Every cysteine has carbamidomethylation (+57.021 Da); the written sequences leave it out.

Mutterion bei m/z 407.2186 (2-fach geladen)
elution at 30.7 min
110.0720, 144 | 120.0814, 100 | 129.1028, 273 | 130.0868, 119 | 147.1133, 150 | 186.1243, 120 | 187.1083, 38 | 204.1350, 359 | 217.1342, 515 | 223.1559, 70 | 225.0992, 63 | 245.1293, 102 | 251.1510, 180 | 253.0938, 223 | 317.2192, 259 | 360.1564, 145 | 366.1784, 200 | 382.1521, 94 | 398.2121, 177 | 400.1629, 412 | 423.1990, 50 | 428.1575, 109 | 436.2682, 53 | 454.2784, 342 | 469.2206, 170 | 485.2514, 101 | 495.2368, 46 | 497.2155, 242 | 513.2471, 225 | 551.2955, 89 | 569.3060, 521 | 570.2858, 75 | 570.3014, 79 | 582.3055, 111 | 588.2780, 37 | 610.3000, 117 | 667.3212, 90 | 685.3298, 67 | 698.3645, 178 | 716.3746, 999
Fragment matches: 147.1133 is y1, 204.1350 is y2, 317.2192 is y3, 454.2784 is y4, 569.3060 is y5, 716.3746 is y6, 245.1293 is b2, 360.1564 is b3, 497.2155 is b4, 610.3000 is b5, 667.3212 is b6, 129.1028 is y1-H2O, 130.0868 is y1-NH3, 186.1243 is y2-H2O, 187.1083 is y2-NH3, 436.2682 is y4-H2O, 551.2955 is y5-H2O, 698.3645 is y6-H2O, 217.1342 is a2, 469.2206 is a4, 582.3055 is a5, 398.2121 is precursor-H2O++, 223.1559 is internal HL-CO, 225.0992 is internal DH-CO, 251.1510 is internal HL, 253.0938 is internal DH, 366.1784 is internal DHL, 400.1629 is internal FDH, 423.1990 is internal DHLG, 513.2471 is internal FDHL, 110.0720 is immonium H, 120.0814 is immonium F
Shortlist: {"PFDHLGK": "99%"}
Modifications: none; Monoisotopic mass: 812.4181 Da; Mass error: +5.6 ppm; Source protein: Casein kinase I isoform epsilon (CSNK1E, P49674); Taxon: Homo sapiens; Observed mass: 812.423 Da; Residues whose order the peaks leave open: none

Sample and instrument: The sample analysed here came from Homo sapiens. Precursors were fragmented using HCD.